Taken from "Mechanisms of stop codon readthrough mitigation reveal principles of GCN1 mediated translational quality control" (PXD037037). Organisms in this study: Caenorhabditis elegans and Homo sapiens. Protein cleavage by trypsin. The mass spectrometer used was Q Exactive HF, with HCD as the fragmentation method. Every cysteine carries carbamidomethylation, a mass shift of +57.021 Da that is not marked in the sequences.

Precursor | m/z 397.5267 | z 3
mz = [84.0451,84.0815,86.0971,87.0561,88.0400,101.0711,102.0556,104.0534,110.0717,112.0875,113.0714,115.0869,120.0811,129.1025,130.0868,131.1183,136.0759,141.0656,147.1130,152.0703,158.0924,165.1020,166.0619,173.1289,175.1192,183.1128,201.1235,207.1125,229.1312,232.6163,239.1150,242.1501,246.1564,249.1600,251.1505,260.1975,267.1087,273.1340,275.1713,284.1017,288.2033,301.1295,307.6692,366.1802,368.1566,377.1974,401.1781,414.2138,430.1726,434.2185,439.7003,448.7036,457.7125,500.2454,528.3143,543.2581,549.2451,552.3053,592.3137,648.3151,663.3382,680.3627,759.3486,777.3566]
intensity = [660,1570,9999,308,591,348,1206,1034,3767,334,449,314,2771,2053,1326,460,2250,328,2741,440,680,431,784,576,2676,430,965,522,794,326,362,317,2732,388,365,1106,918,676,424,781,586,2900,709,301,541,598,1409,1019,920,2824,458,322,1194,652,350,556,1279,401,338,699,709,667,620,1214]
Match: LYHEVDGMAR
Confidence: confident
Close rivals: nothing close
Formula: C51H79N15O16S; Calculated mass: 1189.5550 Da; Precursor error: +2.7 ppm; Backbone bonds with an ion: 8 of 9; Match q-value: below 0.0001; Species: Caenorhabditis elegans; Observed mass: 1189.558 Da; Order not fixed by the main ion series: L1-Y2
Annotated peaks: 84.0451: E-H2O immonium | 86.0971: L/I immonium | 88.0400: D immonium | 102.0556: E immonium | 104.0534: M immonium | 110.0717: H immonium | 112.0875: R-NH3 immonium | 136.0759: Y immonium | 158.0924: y1-NH3 | 175.1192: y1 | 229.1312: y2-NH3 | 239.1150: int. HE-CO | 246.1564: y2 | 249.1600: a2 | 267.1087: int. HE | 273.1340: int. YH-CO | 301.1295: int. YH | 366.1802: int. HEV | 377.1974: y3 | 414.2138: b3 | 430.1726: int. YHE | 434.2185: y4 | 448.7036: y8-H2O^2 | 457.7125: y8^2 | 543.2581: b4 | 549.2451: y5 | 648.3151: y6 | 759.3486: y7-H2O | 777.3566: y7